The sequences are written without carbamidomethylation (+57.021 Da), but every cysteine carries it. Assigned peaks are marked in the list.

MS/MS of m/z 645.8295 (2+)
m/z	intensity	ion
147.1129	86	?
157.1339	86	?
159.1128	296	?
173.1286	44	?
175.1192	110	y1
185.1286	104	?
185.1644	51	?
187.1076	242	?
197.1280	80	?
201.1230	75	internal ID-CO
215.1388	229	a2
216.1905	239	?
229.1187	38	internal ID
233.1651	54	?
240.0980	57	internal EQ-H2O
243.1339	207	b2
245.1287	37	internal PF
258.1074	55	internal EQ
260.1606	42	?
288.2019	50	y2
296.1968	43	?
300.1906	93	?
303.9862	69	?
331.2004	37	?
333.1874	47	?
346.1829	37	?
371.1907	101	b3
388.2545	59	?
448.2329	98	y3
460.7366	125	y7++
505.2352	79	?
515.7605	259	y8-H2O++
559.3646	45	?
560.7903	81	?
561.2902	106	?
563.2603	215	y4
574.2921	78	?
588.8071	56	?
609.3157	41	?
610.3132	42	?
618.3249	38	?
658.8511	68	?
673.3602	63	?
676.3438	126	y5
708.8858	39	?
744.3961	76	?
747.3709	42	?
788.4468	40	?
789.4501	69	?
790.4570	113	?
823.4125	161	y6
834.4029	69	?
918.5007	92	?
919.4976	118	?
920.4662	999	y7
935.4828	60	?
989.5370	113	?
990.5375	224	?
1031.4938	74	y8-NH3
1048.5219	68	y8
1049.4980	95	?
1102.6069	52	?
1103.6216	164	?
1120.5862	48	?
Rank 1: LEQPFIDCIR
Assignment confidence: 99%
Mods: only the fixed ones
Calculated monoisotopic mass: 1289.6438 Da
Cleavages seen: 8 of 9
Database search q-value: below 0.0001
Protein's organism: Bos taurus
Observed mass: 1289.644 Da
Residues whose order the peaks leave open: L1-E2

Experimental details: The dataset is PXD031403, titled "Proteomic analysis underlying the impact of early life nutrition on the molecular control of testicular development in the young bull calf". Sample organism: Bos taurus. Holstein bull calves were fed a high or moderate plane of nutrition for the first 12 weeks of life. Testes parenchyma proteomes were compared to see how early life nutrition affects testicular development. Experimental condition: material: testes parenchyma. Digestion was done with trypsin. MS2 spectra: HCD, acquired on Q Exactive.